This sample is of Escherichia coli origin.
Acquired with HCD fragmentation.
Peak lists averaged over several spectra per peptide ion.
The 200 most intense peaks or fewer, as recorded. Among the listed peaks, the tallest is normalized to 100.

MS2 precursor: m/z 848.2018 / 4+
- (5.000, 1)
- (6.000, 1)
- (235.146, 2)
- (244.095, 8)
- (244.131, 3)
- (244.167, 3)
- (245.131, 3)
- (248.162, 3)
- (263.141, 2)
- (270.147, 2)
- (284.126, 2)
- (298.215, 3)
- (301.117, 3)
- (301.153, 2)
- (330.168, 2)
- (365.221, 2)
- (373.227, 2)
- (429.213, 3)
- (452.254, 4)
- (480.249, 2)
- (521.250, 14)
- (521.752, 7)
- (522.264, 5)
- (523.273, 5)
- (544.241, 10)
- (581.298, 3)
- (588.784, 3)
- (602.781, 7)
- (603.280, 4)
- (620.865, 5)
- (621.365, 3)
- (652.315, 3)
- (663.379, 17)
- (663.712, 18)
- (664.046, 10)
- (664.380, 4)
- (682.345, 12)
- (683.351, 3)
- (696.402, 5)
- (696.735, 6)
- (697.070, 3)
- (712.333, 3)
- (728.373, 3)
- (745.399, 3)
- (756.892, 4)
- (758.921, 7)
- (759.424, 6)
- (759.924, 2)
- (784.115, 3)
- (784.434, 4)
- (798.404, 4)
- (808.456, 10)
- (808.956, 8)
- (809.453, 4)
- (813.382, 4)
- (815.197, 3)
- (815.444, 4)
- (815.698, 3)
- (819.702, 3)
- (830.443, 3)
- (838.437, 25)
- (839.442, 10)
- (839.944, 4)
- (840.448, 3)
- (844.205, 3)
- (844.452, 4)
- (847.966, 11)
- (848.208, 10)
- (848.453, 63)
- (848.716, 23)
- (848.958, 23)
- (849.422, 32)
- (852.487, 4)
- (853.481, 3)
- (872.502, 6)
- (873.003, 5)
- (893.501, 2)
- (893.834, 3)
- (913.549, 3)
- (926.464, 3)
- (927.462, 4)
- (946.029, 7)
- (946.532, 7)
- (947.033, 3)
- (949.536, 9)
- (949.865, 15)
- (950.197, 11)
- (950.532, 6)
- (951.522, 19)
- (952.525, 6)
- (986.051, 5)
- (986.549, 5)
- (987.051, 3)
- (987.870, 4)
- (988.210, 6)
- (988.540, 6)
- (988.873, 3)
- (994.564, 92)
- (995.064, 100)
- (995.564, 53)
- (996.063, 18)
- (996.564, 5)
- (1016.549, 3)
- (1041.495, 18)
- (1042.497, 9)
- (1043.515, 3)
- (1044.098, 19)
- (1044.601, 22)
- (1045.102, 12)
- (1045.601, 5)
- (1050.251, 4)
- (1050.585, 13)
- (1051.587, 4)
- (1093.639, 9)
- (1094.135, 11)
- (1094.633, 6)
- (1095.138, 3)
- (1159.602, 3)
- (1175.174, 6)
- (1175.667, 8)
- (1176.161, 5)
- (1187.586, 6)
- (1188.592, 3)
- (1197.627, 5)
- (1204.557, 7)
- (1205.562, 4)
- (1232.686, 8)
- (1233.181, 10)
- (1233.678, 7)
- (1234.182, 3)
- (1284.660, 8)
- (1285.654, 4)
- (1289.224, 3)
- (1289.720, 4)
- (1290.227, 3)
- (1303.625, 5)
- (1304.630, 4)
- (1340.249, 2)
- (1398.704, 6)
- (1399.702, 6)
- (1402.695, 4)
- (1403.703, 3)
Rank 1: DQGKDPATLDYVVPFKVFEGNRPTNSILLR
Posterior probability: 99%
PTMs: none
Theoretical neutral mass: 3388.7779 Da
Matched intensity: 66%
Source protein: Glucose-6-phosphate isomerase (pgi, P0A6T1)
Species: Escherichia coli
Order taken from the database: D1-Q2, P6-A7, F18-E19, G20-R22, P23-R30
Peaks accounted for:
m/z 913.549: y8
m/z 620.865: y11^2+
m/z 758.921: y13^2+
m/z 808.456: y14^2+
m/z 872.502: y15^2+
m/z 946.029: y16^2+
m/z 994.564: y17^2+
m/z 663.379: y17^3+
m/z 1044.098: y18^2+
m/z 696.402: y18^3+
m/z 1093.639: y19^2+
m/z 1175.174: y20^2+
m/z 1232.686: y21^2+
m/z 1289.224: y22^2+
m/z 893.501: y23^3+
m/z 949.536: y25^3+
m/z 987.870: y26^3+
m/z 244.095: b2
m/z 301.117: b3
m/z 429.213: b4
m/z 544.241: b5
m/z 712.333: b7
m/z 813.382: b8
m/z 926.464: b9
m/z 1041.495: b10
m/z 521.250: b10^2+
m/z 1204.557: b11
m/z 602.781: b11^2+
m/z 1303.625: b12
m/z 652.315: b12^2+
m/z 1402.695: b13
m/z 986.051: y17-NH3^2+
m/z 848.208: parent^4+
m/z 235.146: int YV-CO
m/z 244.131: int KD
m/z 245.131: int PF
m/z 263.141: int YV
m/z 270.147: int PAT
m/z 284.126: int DPA
m/z 301.153: int GKD
m/z 330.168: int TLD
m/z 373.227: int PFK
m/z 521.752: b10^2+ isotope
m/z 603.280: b11^2+ isotope
m/z 621.365: y11^2+ isotope
m/z 663.712: y17^3+ isotope
m/z 664.046: y17^3+ 2nd isotope
m/z 664.380: y17^3+ 3rd isotope
m/z 696.735: y18^3+ isotope
m/z 697.070: y18^3+ 2nd isotope
m/z 759.424: y13^2+ isotope
m/z 759.924: y13^2+ 2nd isotope
m/z 808.956: y14^2+ isotope
m/z 809.453: y14^2+ 2nd isotope
m/z 873.003: y15^2+ isotope
m/z 893.834: y23^3+ isotope
m/z 946.532: y16^2+ isotope
m/z 947.033: y16^2+ 2nd isotope
m/z 949.865: y25^3+ isotope
m/z 950.197: y25^3+ 2nd isotope
m/z 950.532: y25^3+ 3rd isotope
m/z 986.549: y17-NH3^2+ isotope
m/z 987.051: y17-NH3^2+ 2nd isotope
m/z 988.210: y26^3+ isotope
m/z 988.540: y26^3+ 2nd isotope
m/z 988.873: y26^3+ 3rd isotope
m/z 995.064: y17^2+ isotope
m/z 995.564: y17^2+ 2nd isotope
m/z 996.063: y17^2+ 3rd isotope
m/z 1042.497: b10 isotope
m/z 1043.515: b10 2nd isotope
m/z 1044.601: y18^2+ isotope
m/z 1045.102: y18^2+ 2nd isotope
m/z 1045.601: y18^2+ 3rd isotope
m/z 1094.135: y19^2+ isotope
m/z 1094.633: y19^2+ 2nd isotope
m/z 1095.138: y19^2+ 3rd isotope
m/z 1175.667: y20^2+ isotope
m/z 1176.161: y20^2+ 2nd isotope
m/z 1205.562: b11 isotope
m/z 1233.181: y21^2+ isotope
m/z 1233.678: y21^2+ 2nd isotope
m/z 1234.182: y21^2+ 3rd isotope
m/z 1289.720: y22^2+ isotope
m/z 1290.227: y22^2+ 2nd isotope
m/z 1304.630: b12 isotope
m/z 1403.703: b13 isotope